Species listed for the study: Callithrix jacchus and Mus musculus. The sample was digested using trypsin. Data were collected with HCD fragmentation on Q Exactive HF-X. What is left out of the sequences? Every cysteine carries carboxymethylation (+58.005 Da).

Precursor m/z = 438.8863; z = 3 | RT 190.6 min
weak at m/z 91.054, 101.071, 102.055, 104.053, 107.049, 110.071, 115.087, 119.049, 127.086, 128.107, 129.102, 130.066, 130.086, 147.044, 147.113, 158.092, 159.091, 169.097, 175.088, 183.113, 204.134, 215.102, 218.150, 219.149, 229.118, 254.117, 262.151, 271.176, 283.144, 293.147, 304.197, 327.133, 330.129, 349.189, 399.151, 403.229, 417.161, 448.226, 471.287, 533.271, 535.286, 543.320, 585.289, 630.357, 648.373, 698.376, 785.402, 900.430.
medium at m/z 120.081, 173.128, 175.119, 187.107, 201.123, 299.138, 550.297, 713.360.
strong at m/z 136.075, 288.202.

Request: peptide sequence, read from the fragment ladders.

The precursor appears at m/z 438.8863 with charge 3+; its neutral mass is 1313.637 Da.

With water plus a proton (19.018) as the starting point, the y ladder from the C-terminus reads:
y1 175.119: +156.101 = R
y2 262.151: +87.032 = S
y3 448.226: +186.075 = W
y4 585.289: +137.063 = H
y5 698.376: +113.087 = L/I
y6 785.402: +87.026 = S
y7 900.430: +115.028 = D
From the final y ion to the full peptide (MH+): 414.21 = a gap, not read here

So far the sequence reads {414.21}DSLHWSR, with masses in place of the unread parts. I and L are not distinguished.

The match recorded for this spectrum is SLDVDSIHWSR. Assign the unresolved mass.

The gap of 414.21 is SLDV, calculated 414.211.
Its calculated mass is 1313.636 Da, and the precursor gives 1313.637.

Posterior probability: 99%
Annotated peaks:
175.119  y1+
262.151  y2+
448.226  y3+
585.289  y4+
293.147  y4++
698.376  y5+
785.402  y6+
900.430  y7+
201.123  b2+
158.092  y1-NH3+
183.113  b2-H2O+
173.128  a2+
330.129  internal-DVD
417.161  internal-DVDS
110.071  immonium H
159.091  immonium W